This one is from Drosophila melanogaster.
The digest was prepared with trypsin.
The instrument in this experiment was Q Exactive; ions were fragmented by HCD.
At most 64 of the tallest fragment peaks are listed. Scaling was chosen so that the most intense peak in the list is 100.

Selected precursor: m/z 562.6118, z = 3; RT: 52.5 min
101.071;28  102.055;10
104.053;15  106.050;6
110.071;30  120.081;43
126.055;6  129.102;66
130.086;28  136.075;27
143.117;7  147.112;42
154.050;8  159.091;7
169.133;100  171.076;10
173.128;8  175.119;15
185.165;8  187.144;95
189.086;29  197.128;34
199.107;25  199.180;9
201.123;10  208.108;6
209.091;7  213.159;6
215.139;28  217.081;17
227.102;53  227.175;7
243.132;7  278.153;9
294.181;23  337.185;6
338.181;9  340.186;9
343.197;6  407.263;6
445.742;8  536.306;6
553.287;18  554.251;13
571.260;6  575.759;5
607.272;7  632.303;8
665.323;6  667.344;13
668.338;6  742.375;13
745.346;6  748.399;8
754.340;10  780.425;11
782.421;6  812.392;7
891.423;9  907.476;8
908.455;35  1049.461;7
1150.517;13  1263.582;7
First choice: PVPEITSAHFEEAMK (99%)
Modified residues: none
Molecular formula: C75H116N18O24S
Monoisotopic mass: 1684.8131 Da
Bond coverage: 9 of 14
Precursor neutral mass: 1684.814 Da
Order not shown by the fragments: P1-V2, S7-H9, E11-A13
Matched peaks: 147.11 = y1 +K | 278.15 = y2 +M | 607.27 = y5 +EEA | 754.34 = y6 +F | 1049.46 = y9 +SAH | 1150.52 = y10 +T | 575.76 = y10++ | 632.30 = y11++ +I | 745.35 = y13++ +PE | 197.13 = b2 +PV | 294.18 = b3 +P | 536.31 = b5 +EI | 129.10 = y1-H2O | 130.09 = y1-NH3 | 169.13 = a2 | 340.19 = internal-PEI | 102.06 = immonium E | 104.05 = immonium M | 110.07 = immonium H | 120.08 = immonium F